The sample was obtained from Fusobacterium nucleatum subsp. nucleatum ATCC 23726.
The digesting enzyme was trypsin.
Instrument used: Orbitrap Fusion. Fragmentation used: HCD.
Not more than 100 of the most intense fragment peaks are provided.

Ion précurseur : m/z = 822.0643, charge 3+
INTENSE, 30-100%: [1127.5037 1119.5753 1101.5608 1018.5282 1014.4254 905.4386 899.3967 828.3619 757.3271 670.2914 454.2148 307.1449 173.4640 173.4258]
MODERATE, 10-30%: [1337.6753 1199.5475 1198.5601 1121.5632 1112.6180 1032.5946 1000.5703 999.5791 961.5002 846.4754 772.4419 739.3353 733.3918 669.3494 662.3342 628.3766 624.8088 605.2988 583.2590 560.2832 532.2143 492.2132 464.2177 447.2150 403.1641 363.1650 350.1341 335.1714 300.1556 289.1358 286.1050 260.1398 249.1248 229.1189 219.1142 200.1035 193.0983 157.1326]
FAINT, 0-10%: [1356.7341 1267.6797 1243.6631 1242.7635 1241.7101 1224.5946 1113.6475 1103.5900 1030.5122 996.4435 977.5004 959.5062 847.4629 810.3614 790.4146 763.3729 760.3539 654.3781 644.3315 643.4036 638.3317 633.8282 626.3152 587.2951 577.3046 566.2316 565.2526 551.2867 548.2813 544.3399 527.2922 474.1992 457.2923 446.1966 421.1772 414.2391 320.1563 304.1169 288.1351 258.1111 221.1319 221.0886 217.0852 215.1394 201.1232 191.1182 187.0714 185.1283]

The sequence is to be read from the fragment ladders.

The neutral mass of the precursor (m/z 822.0643, 3+) is 2463.171 Da.

y ions, from the C-terminus, starting at water plus a proton (19.018):
y2 307.1449: +288.1271 = a mass that would fit C(+57.02) + K
y3 454.2148: +147.0699 = F
y4 583.2590: +129.0442 = E
y5 670.2914: +87.0324 = S
y6 757.3271: +87.0357 = S
y7 828.3619: +71.0348 = A
y8 899.3967: +71.0348 = A
y9 1014.4254: +115.0287 = D
y10 1127.5037: +113.0783 = L/I
y11 1198.5601: +71.0564 = A
The whole peptide (MH+) lies 1265.62 above the last y ion, matching an unresolved gap

b ladder from the N-terminus, baseline proton = 1.007:
b(n) 200.1035: +199.0962 = a mass that would fit A + Q
b(n) 363.1650: +163.0615 = Y
b(n) 492.2132: +129.0482 = E
b(n) 605.2988: +113.0856 = L/I
b(n) 790.4146: +185.1158 = a mass that would fit G + K
b(n) 905.4386: +115.0240 = D
b(n) 1018.5282: +113.0896 = L/I
b(n) 1119.5753: +101.0471 = T
b(n) 1337.6753: +218.1000 = a mass that would fit A + F

From b 1119.5753, y 1198.5601 and the neutral mass: 147.05 = F

Reading, N- to C-terminus: <gap 199.0962>YEL<gap 185.1158>DLTFALDAASSEF<gap 288.1271> (unresolved stretches are given as masses). Each L may be isoleucine.

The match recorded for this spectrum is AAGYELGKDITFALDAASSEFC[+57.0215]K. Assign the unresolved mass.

Gap 199.0962 -> AAG (199.096)
Gap 185.1158 -> GK (185.116)
Gap 288.1271 -> C[+57.0215]K (288.126)
The whole peptide comes to 2463.163 Da, against 2463.171 measured.

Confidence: 99%
Explained peaks:
| m/z | ion |
|---|---|
| 307.1449 | y2 |
| 454.2148 | y3 |
| 583.2590 | y4 |
| 670.2914 | y5 |
| 757.3271 | y6 |
| 828.3619 | y7 |
| 899.3967 | y8 |
| 1014.4254 | y9 |
| 1127.5037 | y10 |
| 1198.5601 | y11 |
| 200.1035 | b3 |
| 363.1650 | b4 |
| 492.2132 | b5 |
| 605.2988 | b6 |
| 790.4146 | b8 |
| 905.4386 | b9 |
| 1018.5282 | b10 |
| 1119.5753 | b11 |
| 560.2832 | b11++ |
| 633.8282 | b12++ |
| 1337.6753 | b13 |
| 669.3494 | b13++ |
| 289.1358 | y2-H2O |
| 565.2526 | y4-H2O |
| 566.2316 | y4-NH3 |
| 810.3614 | y7-H2O |
| 474.1992 | b5-H2O |
| 587.2951 | b6-H2O |
| 1101.5608 | b11-H2O |
| 551.2867 | b11-H2O++ |
| 335.1714 | a4 |
| 464.2177 | a5 |
| 577.3046 | a6 |
| 157.1326 | int AL-CO |
| 185.1283 | int AL |
| 187.0714 | int DA |
| 191.1182 | int FA-CO |
| 201.1232 | int DI-CO |
| 215.1394 | int IT |
| 217.0852 | int SE |
| 219.1142 | int FA |
| 221.1319 | int TF-CO |
| 229.1189 | int DI |
| 249.1248 | int TF |
| 258.1111 | int DAA |
| 286.1050 | int SSE-H2O |
| 300.1556 | int ELG |
| 304.1169 | int SSE |
| 350.1341 | int GYE |
| 414.2391 | int LGKD |
| 421.1772 | int AGYE |